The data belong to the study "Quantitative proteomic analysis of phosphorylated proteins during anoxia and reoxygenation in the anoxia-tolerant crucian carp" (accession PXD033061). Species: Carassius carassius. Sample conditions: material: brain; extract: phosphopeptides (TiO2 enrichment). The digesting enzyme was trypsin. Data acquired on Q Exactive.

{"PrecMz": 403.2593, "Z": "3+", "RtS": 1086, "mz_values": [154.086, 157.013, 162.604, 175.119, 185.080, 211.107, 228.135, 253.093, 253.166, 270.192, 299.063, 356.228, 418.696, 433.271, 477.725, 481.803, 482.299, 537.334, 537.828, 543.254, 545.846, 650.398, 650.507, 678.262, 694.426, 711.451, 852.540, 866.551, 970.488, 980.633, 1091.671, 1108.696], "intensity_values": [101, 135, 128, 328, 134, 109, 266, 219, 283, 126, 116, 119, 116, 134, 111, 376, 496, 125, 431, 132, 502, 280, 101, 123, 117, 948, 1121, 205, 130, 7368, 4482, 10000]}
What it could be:
- VQLRPLTRPK | very likely
Modified residues: none
Chemical formula: C54H98N18O13
Calculated mass: 1206.7561 Da
Precursor error: -0.0 ppm
Cleavages seen: 3 of 9
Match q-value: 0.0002
Measured neutral mass: 1206.756 Da
Stretches of unproven order: L3-R4, P5-K10
Fragment annotation:
y6: 711.451
y6^2: 356.228
y8: 980.633
y9: 1108.696
b2: 228.135
y6-17: 694.426
y9-17: 1091.671
y9-18^2: 545.846
b2-17: 211.107
internal-LR: 270.192